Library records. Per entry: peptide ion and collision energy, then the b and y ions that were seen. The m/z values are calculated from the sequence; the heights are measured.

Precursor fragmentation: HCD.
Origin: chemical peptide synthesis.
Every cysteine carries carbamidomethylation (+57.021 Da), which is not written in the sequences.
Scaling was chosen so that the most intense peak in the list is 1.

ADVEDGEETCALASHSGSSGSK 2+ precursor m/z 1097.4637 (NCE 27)
* 187.071/0.030 = b(2)
* 286.140/0.140 = b(3)
* 291.166/0.060 = y(3)
* 378.198/0.060 = y(4)
* 415.182/0.060 = b(4)
* 465.230/0.040 = y(5)
* 522.252/0.220 = y(6)
* 530.209/0.100 = b(5)
* 587.231/0.050 = b(6)
* 609.284/0.350 = y(7)
* 675.309/0.030 = y(14)²⁺
* 716.273/0.190 = b(7)
* 746.343/0.280 = y(8)
* 804.352/0.050 = y(16)²⁺
* 832.863/1.000 = y(17)²⁺
* 833.375/0.930 = y(9)
* 845.316/0.170 = b(8)
* 890.376/0.360 = y(18)²⁺
* 904.412/0.710 = y(10)
* 946.364/0.180 = b(9)
* 954.897/0.330 = y(19)²⁺
* 1004.432/0.840 = y(20)²⁺
* 1017.496/0.310 = y(11)
* 1024.411/0.040 = b(21)²⁺
* 1061.945/0.040 = y(21)²⁺
* 1106.394/0.050 = b(10)
* 1177.431/0.100 = b(11)
* 1248.564/0.390 = y(13)
* 1290.515/0.140 = b(12)
* 1349.611/0.470 = y(14)
* 1361.553/0.120 = b(13)
* 1478.654/0.270 = y(15)
* 1585.643/0.110 = b(15)
* 1664.718/0.210 = y(17)
* 1672.676/0.050 = b(16)
* 1779.745/0.050 = y(18)

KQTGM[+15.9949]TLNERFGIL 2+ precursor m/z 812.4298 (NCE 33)
* 132.102/0.097 = y(1)
* 245.186/0.097 = y(2)
* 257.161/0.935 = b(2)
* 358.208/0.419 = b(3)
* 415.230/0.097 = b(4)
* 562.265/0.097 = b(5)
* 588.296/0.129 = b(10)²⁺
* 605.377/0.677 = y(5)
* 661.830/0.065 = b(11)²⁺
* 663.313/0.129 = b(6)
* 690.340/0.226 = b(12)²⁺
* 734.420/0.387 = y(6)
* 746.882/0.419 = b(13)²⁺
* 748.382/0.194 = y(13)²⁺
* 848.462/1.000 = y(7)
* 890.440/0.065 = b(8)
* 961.547/0.871 = y(8)
* 1062.594/0.903 = y(9)
* 1209.630/0.129 = y(10)
* 1266.651/0.322 = y(11)
* 1367.699/0.709 = y(12)
* 1495.757/0.097 = y(13)

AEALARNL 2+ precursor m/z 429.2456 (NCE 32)
* 132.102/0.470 = y(1)
* 201.087/0.620 = b(2)
* 272.124/0.190 = b(3)
* 402.246/0.090 = y(3)
* 473.283/0.510 = y(4)
* 586.367/0.370 = y(5)
* 657.404/1.000 = y(6)
* 786.447/0.080 = y(7)

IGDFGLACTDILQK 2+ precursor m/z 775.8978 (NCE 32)
* 147.113/0.170 = y(1)
* 171.113/0.180 = b(2)
* 275.171/0.260 = y(2)
* 286.140/1.000 = b(3)
* 388.255/0.460 = y(3)
* 433.208/0.090 = b(4)
* 439.226/0.030 = y(7)²⁺
* 474.745/0.020 = y(8)²⁺
* 490.230/0.380 = b(5)
* 501.340/0.260 = y(4)
* 531.287/0.020 = y(9)²⁺
* 603.314/0.120 = b(6)
* 616.366/0.130 = y(5)
* 633.332/0.030 = y(11)²⁺
* 717.414/0.210 = y(6)
* 834.381/0.010 = b(8)
* 877.445/0.510 = y(7)
* 948.482/0.920 = y(8)
* 1050.456/0.060 = b(10)
* 1061.566/0.210 = y(9)
* 1118.587/0.500 = y(10)
* 1163.540/0.030 = b(11)
* 1265.656/0.090 = y(11)
* 1380.683/0.040 = y(12)
* 1437.704/0.110 = y(13)

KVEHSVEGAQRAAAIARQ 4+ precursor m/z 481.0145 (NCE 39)
* 147.076/0.337 = y(1)
* 247.640/0.120 = b(4)²⁺
* 291.156/0.084 = b(5)²⁺
* 303.178/0.048 = y(2)
* 374.215/0.133 = y(3)
* 428.759/0.048 = y(8)²⁺
* 455.241/0.024 = b(13)³⁺
* 469.241/0.024 = b(9)²⁺
* 487.299/0.084 = y(4)
* 492.789/0.241 = y(9)²⁺
* 494.272/0.145 = b(4)
* 516.615/0.108 = b(15)³⁺
* 522.282/0.133 = y(15)³⁺
* 528.307/0.084 = y(10)²⁺
* 540.294/0.024 = b(16)³⁺
* 556.818/0.759 = y(11)²⁺
* 558.336/0.181 = y(5)
* 565.296/0.036 = y(16)³⁺
* 598.319/0.036 = y(17)³⁺
* 621.339/1.000 = y(12)²⁺
* 629.373/0.096 = y(6)
* 670.873/0.217 = y(13)²⁺
* 680.373/0.024 = b(6)
* 700.410/0.145 = y(7)
* 714.389/0.385 = y(14)²⁺
* 774.418/0.024 = b(15)²⁺
* 782.919/0.072 = y(15)²⁺

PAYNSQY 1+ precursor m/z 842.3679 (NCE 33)
* 169.097/1.000 = b(2)
* 310.140/0.160 = y(2)
* 332.160/0.650 = b(3)
* 397.172/0.120 = y(3)
* 446.203/0.600 = b(4)
* 511.215/0.070 = y(4)
* 533.235/0.280 = b(5)
* 661.294/0.160 = b(6)
* 674.278/0.060 = y(5)